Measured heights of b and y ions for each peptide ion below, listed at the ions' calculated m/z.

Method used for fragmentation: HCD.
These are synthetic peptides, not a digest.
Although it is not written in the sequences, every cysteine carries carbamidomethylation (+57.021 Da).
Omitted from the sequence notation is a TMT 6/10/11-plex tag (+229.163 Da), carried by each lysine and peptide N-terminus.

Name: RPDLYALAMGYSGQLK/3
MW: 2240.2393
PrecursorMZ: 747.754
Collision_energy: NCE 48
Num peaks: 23
193.639 2 b1^2
299.679 100 b3^2
356.221 17 b4^2
376.276 67 y1
386.271 19 b1
437.753 40 b5^2
473.271 46 b6^2
483.324 2 b2
489.360 28 y2
529.813 21 b7^2
565.332 12 b8^2
598.351 29 b3
617.418 3 y3
659.363 1 b10^2
674.440 9 y4
711.435 8 b4
761.472 9 y5
874.498 11 b5
924.535 2 y6
945.536 14 b6
981.557 2 y7
1058.620 5 b7
1129.657 4 b8

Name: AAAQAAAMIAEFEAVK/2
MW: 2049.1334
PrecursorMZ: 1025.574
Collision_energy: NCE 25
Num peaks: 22
301.207 17 b1
372.244 18 b2
376.276 100 y1
443.282 33 b3
475.344 24 y2
546.381 39 y3
571.340 34 b4
642.377 53 b5
675.424 16 y4
713.414 50 b6
784.451 58 b7
822.492 22 y5
915.492 47 b8
951.535 19 y6
1022.572 66 y7
1028.576 64 b9
1099.613 22 b10
1135.656 24 y8
1228.656 24 b11
1266.697 20 y9
1337.734 15 y10
1408.771 21 y11

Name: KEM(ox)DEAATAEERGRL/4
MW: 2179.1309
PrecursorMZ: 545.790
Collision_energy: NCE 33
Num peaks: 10
251.166 8 y4^2
315.688 69 y5^2
358.739 8 b2^2
489.770 8 b4^2
501.770 100 y9^2
537.289 8 y10^2
589.810 8 b6^2
601.810 8 y11^2
625.329 8 b7^2
775.892 15 b10^2

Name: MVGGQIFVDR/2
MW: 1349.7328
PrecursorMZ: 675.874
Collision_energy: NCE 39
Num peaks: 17
175.119 100 y1
290.146 5 y2
361.211 39 b1
389.214 5 y3
460.279 17 b2
517.301 5 b3
536.283 7 y4
574.322 10 b4
649.367 7 y5
702.381 56 b5
815.465 37 b6
834.447 7 y7
891.468 27 y8
962.533 20 b7
990.537 29 y9
1061.602 5 b8
1176.628 20 b9